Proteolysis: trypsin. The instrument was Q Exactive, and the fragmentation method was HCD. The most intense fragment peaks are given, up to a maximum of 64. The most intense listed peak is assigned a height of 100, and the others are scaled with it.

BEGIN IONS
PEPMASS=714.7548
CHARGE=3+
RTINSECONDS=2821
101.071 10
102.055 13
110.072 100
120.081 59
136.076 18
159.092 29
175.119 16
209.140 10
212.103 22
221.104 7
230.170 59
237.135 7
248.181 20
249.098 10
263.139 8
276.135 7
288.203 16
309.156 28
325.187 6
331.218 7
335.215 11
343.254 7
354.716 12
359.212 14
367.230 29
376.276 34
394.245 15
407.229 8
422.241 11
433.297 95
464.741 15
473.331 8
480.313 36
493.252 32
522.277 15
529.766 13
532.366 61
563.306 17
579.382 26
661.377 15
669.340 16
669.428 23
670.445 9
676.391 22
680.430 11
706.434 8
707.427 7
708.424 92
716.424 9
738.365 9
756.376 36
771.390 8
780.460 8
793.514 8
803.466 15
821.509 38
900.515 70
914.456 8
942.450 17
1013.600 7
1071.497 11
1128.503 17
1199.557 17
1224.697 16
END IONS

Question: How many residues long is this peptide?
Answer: It has 17 residues.

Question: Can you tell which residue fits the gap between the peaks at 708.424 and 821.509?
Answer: A difference of 113.085 is observed; it matches leucine or isoleucine (L/I), residue mass 113.084.

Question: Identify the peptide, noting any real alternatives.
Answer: (+229.16)-HLVEIPPNLPSSLVELR
Assignment confidence: very strong, 99%

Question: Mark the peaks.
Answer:
- imm E, 102.055
- imm H, 110.072
- y1, 175.119
- intact tag, 230.170
- y2, 288.203
- internal PPN, 309.156
- internal PNL, 325.187
- b4²⁺, 354.716
- b1, 367.230
- internal IPPN, 422.241
- b2, 480.313
- b3, 579.382
- y12²⁺, 661.377
- a4, 680.430
- b4, 708.424
- y6, 716.424
- a5, 793.514
- y7, 803.466
- b5, 821.509
- y8, 900.515
- y9, 1013.600
- y11, 1224.697

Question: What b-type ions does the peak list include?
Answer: b1, b2, b3, b4 and b5.

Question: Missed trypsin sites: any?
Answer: None.